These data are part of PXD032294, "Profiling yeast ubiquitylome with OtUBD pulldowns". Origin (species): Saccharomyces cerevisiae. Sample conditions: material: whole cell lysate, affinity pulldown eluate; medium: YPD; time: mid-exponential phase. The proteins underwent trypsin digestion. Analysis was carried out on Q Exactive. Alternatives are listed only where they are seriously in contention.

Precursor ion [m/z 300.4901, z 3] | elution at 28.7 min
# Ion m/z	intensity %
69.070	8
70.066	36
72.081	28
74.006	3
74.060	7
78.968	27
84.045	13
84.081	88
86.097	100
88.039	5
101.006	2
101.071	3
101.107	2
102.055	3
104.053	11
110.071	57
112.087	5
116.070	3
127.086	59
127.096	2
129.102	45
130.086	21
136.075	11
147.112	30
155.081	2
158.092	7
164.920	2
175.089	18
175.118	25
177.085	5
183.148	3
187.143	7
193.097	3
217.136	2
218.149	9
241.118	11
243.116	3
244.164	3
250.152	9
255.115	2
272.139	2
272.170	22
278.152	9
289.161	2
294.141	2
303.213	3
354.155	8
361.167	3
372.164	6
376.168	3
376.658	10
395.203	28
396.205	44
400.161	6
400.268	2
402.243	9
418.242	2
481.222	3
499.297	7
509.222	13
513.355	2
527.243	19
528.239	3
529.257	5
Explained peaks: y1 +K at 147.112, y1^2+ at 74.060, y2 +M at 278.152, b3 +HYA at 372.164, b4 +H at 509.222, b4^2+ at 255.115, y1-18 at 129.102, y1-17 at 130.086, b3-18 at 354.155, immonium K-17 at 84.081, immonium L/I at 86.097, immonium K at 101.107, immonium M at 104.053, immonium H at 110.071, immonium Y at 136.075
Possible identities:
* HYAHIMK, 0.80
* another sequence or form, 0.20